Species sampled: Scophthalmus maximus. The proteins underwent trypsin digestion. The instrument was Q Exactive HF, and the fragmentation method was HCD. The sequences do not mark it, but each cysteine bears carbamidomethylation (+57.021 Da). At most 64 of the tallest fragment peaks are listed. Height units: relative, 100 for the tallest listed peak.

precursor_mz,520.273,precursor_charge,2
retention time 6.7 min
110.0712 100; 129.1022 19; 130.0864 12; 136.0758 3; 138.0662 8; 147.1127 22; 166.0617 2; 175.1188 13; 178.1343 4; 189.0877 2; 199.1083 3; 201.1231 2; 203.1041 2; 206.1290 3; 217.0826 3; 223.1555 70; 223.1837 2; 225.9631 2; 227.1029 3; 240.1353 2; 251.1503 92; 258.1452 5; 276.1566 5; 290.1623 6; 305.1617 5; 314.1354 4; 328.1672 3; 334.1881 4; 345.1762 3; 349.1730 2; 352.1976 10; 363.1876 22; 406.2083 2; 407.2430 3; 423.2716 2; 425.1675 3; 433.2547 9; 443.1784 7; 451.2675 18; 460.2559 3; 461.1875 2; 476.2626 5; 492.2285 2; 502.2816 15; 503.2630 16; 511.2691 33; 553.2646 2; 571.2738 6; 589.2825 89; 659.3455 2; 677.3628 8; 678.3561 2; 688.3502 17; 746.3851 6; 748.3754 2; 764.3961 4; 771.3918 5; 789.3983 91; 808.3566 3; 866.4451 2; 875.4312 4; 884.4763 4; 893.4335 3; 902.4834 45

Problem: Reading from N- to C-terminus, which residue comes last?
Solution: K (lysine).

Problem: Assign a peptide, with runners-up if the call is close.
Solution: HLTVPESEK
Estimated confidence: 99%

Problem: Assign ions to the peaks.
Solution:
mz,ion
110.0712,imm. H
129.1022,y(1)-H2O
130.0864,y(1)-NH3
147.1127,y(1)
189.0877,ES-CO internal
199.1083,PE-CO internal
201.1231,TV internal
217.0826,ES internal
223.1555,a(2)
227.1029,PE internal
251.1503,b(2)
258.1452,y(2)-H2O
276.1566,y(2)
314.1354,PES internal
334.1881,b(3)-H2O
345.1762,y(3)-H2O
352.1976,b(3)
363.1876,y(3)
423.2716,a(4)
433.2547,b(4)-H2O
443.1784,PESE internal
451.2675,b(4)
492.2285,y(4)
511.2691,parent-H2O++
571.2738,y(5)-H2O
589.2825,y(5)
659.3455,b(6)-H2O
677.3628,b(6)
688.3502,y(6)
746.3851,b(7)-H2O
764.3961,b(7)
771.3918,y(7)-H2O
789.3983,y(7)
875.4312,b(8)-H2O
884.4763,y(8)-H2O
893.4335,b(8)
902.4834,y(8)